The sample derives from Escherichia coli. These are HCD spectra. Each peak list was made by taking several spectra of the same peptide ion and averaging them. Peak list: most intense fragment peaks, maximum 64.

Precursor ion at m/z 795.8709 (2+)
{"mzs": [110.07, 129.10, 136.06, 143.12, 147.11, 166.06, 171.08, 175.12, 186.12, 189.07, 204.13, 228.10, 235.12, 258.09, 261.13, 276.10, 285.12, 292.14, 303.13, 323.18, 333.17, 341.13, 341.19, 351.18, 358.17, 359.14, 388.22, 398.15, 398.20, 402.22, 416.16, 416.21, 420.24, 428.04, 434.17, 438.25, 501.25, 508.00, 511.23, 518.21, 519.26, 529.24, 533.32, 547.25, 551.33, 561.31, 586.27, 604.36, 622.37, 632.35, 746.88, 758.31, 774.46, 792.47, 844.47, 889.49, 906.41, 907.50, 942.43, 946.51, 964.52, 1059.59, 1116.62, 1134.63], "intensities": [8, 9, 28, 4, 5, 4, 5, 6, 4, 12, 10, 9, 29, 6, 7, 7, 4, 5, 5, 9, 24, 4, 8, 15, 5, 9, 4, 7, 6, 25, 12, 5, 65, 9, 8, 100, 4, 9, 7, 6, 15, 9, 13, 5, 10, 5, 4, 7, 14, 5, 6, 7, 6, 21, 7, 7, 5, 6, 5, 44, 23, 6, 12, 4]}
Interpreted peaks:
110.07: imm(H)
129.10: y(1)-18
147.11: y(1)
186.12: y(2)-18
189.07: b(2)
204.13: y(2)
258.09: b(3)-18
276.10: b(3)
292.14: PHG internal
323.18: y(3)-18
341.19: y(3)
359.14: b(4)-98
416.16: b(5)-98
420.24: y(4)-18
438.25: y(4)
529.24: b(6)-98
551.33: y(5)
586.27: b(7)-98
622.37: y(6)
746.88: precursor-98(2+)
758.31: b(9)-98
792.47: y(8)
907.50: y(9)
942.43: b(11)-98
964.52: y(10)
1134.63: y(12)
First choice: MGST[Phospho]GIGN[Deamidated]GIAIPHGK (0.80); MGS[Phospho]TGIGN[Deamidated]GIAIPHGK (0.20)
Positional isomers that this scan does not fully resolve.
Protein: Nitrogen regulatory protein (ptsN, P69829)